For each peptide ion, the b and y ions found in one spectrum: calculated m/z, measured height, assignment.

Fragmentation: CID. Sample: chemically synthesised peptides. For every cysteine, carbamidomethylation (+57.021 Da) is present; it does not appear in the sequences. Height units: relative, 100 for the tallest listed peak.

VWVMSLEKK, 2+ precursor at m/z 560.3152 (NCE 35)
259.171 | 2% "y4^2"
275.208 | 11% "y2"
286.155 | 40% "b2"
385.223 | 11% "b3"
404.250 | 2% "y3"
417.741 | 4% "y7^2"
510.781 | 31% "y8^2"
516.264 | 2% "b4"
517.334 | 4% "y4"
604.366 | 18% "y5"
716.380 | 2% "b6"
735.407 | 46% "y6"
834.475 | 100% "y7"
845.423 | 7% "b7"
973.518 | 2% "b8"
1020.555 | 4% "y8"

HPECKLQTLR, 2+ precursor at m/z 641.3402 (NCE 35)
235.119 | 19% "b2"
459.763 | 8% "y7^2"
554.284 | 4% "b9^2"
572.811 | 100% "y9^2"
918.519 | 19% "y7"
1047.562 | 38% "y8"
1144.614 | 8% "y9"

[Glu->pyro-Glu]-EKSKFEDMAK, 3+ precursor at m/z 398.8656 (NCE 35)
120.571 | 14% "b2^2"
147.113 | 24% "y1"
175.099 | 17% "y3^2"
218.150 | 13% "y2"
228.134 | 6% "b4^2"
232.612 | 1% "y4^2"
240.134 | 30% "b2"
297.134 | 2% "y5^2"
301.668 | 20% "b5^2"
327.166 | 12% "b3"
349.190 | 70% "y3"
366.190 | 20% "b6^2"
370.668 | 27% "y6^2"
423.703 | 69% "b7^2"
434.715 | 22% "y7^2"
455.261 | 21% "b4"
464.217 | 58% "y4"
478.231 | 100% "y8^2"
489.223 | 22% "b8^2"
524.742 | 33% "b9^2"
542.279 | 2% "y9^2"
593.260 | 31% "y5"
602.330 | 5% "b5"
731.372 | 6% "b6"
740.328 | 24% "y6"
846.399 | 7% "b7"
977.440 | 4% "b8"

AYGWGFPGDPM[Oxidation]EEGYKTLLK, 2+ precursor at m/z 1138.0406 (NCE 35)
474.329 | 5% "y4"
478.208 | 3% "b4"
535.230 | 7% "b5"
602.424 | 3% "y5"
682.298 | 35% "b6"
748.869 | 2% "y13^2"
765.487 | 4% "y6"
779.351 | 2% "b7"
797.395 | 16% "y14^2"
822.508 | 7% "y7"
836.373 | 1% "b8"
870.929 | 6% "y15^2"
899.440 | 9% "y16^2"
951.400 | 46% "b9"
992.480 | 8% "y17^2"
1008.446 | 2% "b18^2"
1020.990 | 11% "y18^2"
1064.988 | 6% "b19^2"
1080.594 | 4% "y9"
1102.522 | 3% "y19^2"
1324.682 | 100% "y11"
1439.709 | 2% "y12"
1453.573 | 2% "b13"
1496.730 | 3% "y13"
1593.783 | 52% "y14"
1673.658 | 2% "b15"
1740.851 | 1% "y15"
1797.873 | 3% "y16"